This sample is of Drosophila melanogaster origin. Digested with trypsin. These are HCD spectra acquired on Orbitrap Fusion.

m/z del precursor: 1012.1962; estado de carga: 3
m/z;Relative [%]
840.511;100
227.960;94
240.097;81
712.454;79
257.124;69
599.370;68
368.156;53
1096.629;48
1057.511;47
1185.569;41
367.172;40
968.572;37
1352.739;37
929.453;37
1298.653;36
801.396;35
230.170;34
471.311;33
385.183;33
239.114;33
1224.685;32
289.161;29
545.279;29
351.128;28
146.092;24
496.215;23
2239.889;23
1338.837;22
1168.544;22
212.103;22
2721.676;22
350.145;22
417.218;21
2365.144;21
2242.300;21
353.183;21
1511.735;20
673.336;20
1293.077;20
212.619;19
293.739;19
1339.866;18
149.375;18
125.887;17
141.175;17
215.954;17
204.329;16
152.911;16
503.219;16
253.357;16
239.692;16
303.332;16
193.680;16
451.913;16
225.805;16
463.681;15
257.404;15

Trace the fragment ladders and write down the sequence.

Given a precursor m/z of 1012.1962 and a charge of 3+, the neutral mass equals 3033.567 Da.

We read the y series from the C-terminus, starting from water plus a proton (19.018):
y2 289.161: +270.143 = a gap, perhaps N + R
y3 417.218: +128.057 = Q
y4 545.279: +128.061 = Q
y5 673.336: +128.057 = Q
y6 801.396: +128.060 = Q
y7 929.453: +128.057 = Q
y8 1057.511: +128.058 = Q
y9 1185.569: +128.058 = Q
y10 1298.653: +113.084 = L/I
Gap between the last y ion and the whole peptide (MH+): 1735.92 = residues not identified by this step

The b ladder begins at 1.007 (a proton) and is read from the N-terminus:
b2 471.311: +470.304 = a gap, perhaps L/I + Q, after taking off the terminal +229.16
b3 599.370: +128.059 = Q
b4 712.454: +113.084 = L/I
b5 840.511: +128.057 = Q
b6 968.572: +128.061 = Q
b7 1096.629: +128.057 = Q
b8 1224.685: +128.056 = Q
b9 1352.739: +128.054 = Q

Across the two ladders, b 1352.739 to the complement of y 1298.653: 384.19 = residues not identified by this step

Sequence with mass gaps: {470.304}QLQQQQQ{384.19}LQQQQQQQ{270.143}. Any L could be I.

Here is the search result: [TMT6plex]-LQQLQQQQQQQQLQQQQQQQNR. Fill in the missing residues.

470.304 = [TMT6plex]-LQ (calculated 470.306)
384.19 = QQQ (calculated 384.176)
270.143 = NR (calculated 270.144)
Calculated mass 3033.566 Da; observed 3033.567 Da.

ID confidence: very strong
Fragment ions: cleaved tag (230.17); int(QQ) (257.12); y2 (289.16); int(QQQ) (385.18); y3 (417.22); b2 (471.31); y4 (545.28); b3 (599.37); y5 (673.34); b4 (712.45); y6 (801.40); b5 (840.51); y7 (929.45); b6 (968.57); y8 (1057.51); b7 (1096.63); y9-NH3 (1168.54); y9 (1185.57); b8 (1224.69); y10 (1298.65); b9 (1352.74)